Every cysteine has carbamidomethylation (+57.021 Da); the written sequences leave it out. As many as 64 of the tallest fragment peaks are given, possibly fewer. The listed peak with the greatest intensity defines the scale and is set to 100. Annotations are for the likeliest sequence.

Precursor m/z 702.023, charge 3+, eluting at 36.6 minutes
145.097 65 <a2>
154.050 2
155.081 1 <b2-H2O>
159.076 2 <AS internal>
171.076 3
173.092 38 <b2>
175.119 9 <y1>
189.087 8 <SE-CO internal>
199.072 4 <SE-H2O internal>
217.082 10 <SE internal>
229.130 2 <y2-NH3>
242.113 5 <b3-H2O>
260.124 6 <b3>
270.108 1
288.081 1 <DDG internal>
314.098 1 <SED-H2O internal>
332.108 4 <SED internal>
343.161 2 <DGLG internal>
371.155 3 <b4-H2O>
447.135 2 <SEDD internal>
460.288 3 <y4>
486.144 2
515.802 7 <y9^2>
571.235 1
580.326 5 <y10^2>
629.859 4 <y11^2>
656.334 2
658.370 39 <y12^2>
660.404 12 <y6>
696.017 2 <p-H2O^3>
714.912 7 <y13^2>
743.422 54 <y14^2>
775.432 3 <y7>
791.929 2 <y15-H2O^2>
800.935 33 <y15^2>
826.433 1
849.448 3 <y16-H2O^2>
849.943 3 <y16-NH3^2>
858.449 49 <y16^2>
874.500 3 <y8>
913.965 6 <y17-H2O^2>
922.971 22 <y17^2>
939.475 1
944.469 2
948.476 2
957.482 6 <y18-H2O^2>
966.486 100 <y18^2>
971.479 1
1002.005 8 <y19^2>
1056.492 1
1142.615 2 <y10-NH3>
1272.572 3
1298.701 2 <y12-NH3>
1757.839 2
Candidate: TASEDDGLGVERVDTVTLAR [firm, 99%]
Monoisotopic mass: 2103.0444 Da
Bonds covered: 16 of 19
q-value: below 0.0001
Protein match: Acylamino-acid-releasing enzyme (CCNA_03355, A0A0H3CC42)
Taxon: Caulobacter vibrioides
Observed mass: 2103.047 Da
Stretches of unproven order: T15-V16, T17-A19

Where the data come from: The biological source of the sample is Caulobacter vibrioides. The enzyme used for digestion was trypsin. Instrument used: Q Exactive Plus. Fragmentation used: HCD.